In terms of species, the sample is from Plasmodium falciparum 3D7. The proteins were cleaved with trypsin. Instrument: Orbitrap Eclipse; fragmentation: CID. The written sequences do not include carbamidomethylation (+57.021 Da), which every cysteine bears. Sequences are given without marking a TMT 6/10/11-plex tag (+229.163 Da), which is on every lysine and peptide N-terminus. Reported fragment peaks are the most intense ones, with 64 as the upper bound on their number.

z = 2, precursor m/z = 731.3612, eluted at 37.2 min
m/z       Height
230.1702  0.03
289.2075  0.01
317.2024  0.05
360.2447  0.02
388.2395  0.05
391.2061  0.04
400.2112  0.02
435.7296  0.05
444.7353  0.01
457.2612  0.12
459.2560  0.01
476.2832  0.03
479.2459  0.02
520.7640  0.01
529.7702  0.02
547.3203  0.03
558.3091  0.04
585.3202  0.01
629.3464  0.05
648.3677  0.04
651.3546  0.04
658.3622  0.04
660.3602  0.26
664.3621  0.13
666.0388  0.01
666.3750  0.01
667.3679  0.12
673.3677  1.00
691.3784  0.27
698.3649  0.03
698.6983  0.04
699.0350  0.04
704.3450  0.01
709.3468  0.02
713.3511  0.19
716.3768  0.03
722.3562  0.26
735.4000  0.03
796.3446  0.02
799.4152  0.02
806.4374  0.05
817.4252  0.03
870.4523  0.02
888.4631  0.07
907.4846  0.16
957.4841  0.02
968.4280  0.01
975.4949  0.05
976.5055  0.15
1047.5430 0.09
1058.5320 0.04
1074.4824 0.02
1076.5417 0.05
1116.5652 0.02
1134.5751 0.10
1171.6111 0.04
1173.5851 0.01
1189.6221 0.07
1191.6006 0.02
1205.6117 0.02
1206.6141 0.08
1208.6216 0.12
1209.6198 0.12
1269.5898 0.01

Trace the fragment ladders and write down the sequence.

Precursor record: m/z 731.3612 | charge 2+ | neutral mass 1460.708 Da.

y ladder (C-terminus first), start = water + proton (19.018):
y 476.2832: +457.2654 = residues not identified by this step
y 547.3203: +71.0371 = A
y 648.3677: +101.0474 = T
y 735.4000: +87.0323 = S
y 806.4374: +71.0374 = A
y 907.4846: +101.0472 = T
y 1074.4824: +166.9978 = S(+79.97)
From the end of the y ladder to the whole peptide (MH+): 387.23 = maybe A + S, or G + T, after taking off the terminal +229.16; order not shown

Start at 1.007 (a proton) and follow the b series from the N-terminus:
b1 317.2024: +316.1951 = S with the terminal +229.16
b2 388.2395: +71.0371 = A

Result: SAS(+79.97)TASTA{457.2654}, incomplete where a mass is shown.

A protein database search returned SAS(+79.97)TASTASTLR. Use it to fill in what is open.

457.2654 = STLR (calculated 457.265)
Total: 1460.707 Da calculated, 1460.708 Da from the precursor.

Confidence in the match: 99%
Peak labels:
722.3562	precursor-H2O²⁺
907.4846	y9
976.5055	y10-H3PO4
457.2612	b3-H3PO4
1047.5430	y11-H3PO4
888.4631	b8-H3PO4
1189.6221	b11-H3PO4
388.2395	b2
629.3464	b5-H3PO4
1076.5417	b10-H3PO4
317.2024	b1
806.4374	y8
975.4949	b9-H3PO4
648.3677	y6
558.3091	b4-H3PO4
817.4252	b7-H3PO4
735.4000	y7
230.1702	intact tag
547.3203	y5
476.2832	y4
716.3768	b6-H3PO4
360.2447	a2
796.3446	b6-H2O
1074.4824	y10
1269.5898	b11-H2O
968.4280	b8-H2O
289.2075	a1
459.2560	y4-NH3